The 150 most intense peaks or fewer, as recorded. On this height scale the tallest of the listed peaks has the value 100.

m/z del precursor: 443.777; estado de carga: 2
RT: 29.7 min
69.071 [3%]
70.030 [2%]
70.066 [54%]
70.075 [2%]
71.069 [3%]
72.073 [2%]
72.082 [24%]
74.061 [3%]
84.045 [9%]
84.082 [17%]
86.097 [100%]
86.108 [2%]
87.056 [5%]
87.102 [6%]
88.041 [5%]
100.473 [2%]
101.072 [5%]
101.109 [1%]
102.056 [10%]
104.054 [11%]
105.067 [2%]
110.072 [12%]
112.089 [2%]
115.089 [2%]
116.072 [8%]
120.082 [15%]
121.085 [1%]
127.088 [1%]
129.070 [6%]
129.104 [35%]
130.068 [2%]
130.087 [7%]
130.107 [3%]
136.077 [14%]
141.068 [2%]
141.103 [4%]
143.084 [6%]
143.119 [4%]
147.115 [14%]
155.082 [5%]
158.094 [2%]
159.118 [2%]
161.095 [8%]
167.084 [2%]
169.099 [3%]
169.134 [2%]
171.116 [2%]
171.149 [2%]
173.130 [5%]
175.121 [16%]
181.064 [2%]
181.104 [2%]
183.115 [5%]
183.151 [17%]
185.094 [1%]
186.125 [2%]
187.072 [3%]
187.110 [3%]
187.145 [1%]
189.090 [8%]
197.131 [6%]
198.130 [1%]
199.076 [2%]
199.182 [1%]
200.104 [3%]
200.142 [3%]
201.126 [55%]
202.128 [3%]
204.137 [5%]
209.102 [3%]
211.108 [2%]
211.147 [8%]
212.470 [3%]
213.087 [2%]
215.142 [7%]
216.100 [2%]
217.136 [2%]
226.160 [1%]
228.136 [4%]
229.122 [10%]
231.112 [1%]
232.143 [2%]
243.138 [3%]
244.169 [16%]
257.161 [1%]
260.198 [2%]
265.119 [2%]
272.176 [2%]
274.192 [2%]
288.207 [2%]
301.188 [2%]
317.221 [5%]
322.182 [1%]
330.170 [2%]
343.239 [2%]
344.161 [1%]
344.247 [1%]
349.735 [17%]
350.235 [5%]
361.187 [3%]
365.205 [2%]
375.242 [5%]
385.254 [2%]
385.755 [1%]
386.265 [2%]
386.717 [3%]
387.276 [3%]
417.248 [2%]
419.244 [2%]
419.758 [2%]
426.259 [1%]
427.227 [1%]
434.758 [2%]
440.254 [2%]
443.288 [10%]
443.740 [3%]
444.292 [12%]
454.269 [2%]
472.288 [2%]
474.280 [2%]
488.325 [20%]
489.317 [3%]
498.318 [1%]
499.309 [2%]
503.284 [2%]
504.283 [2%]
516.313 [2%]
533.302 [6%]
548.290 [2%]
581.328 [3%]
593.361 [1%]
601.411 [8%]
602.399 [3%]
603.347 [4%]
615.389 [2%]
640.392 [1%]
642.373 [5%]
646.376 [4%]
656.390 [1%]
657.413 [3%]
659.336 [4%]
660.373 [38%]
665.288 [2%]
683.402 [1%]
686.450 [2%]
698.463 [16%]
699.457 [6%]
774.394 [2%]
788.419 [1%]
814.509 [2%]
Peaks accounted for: 175.12 y_1, 274.19 y_2, 375.24 y_3, 488.33 y_4, 601.41 y_5, 698.46 y_6, 349.74 y_6²⁺, 189.09 b_2, 158.09 y_1-NH3, 257.16 y_2-NH3, 161.10 a_2, 70.07 Imm-P, 72.08 Imm-V, 74.06 Imm-T, 86.10 Imm-L/I, 112.09 Imm-R-NH3, 71.07 Imm-P isotope, 87.10 Imm-L/I isotope, 350.24 y_6²⁺ isotope
Leading candidate: STPLLTVR
Conf.: very likely
Not ruled out: none in contention
Modified residues: none; Chemical formula: C39H71N11O12; Monoisotopic mass: 885.5284 Da; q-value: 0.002; From protein: Eukaryotic translation initiation factor 2A (EIF2A, Q9BY44); Residues: 4-11; Neutral mass: 885.539 Da

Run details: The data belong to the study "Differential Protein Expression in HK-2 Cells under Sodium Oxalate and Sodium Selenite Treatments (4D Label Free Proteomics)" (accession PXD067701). Sample species: Homo sapiens. Conditions of this sample: strain: HK-2; material: cells. Digestion: trypsin. Peptides were fragmented with HCD and the spectra were recorded on Q Exactive.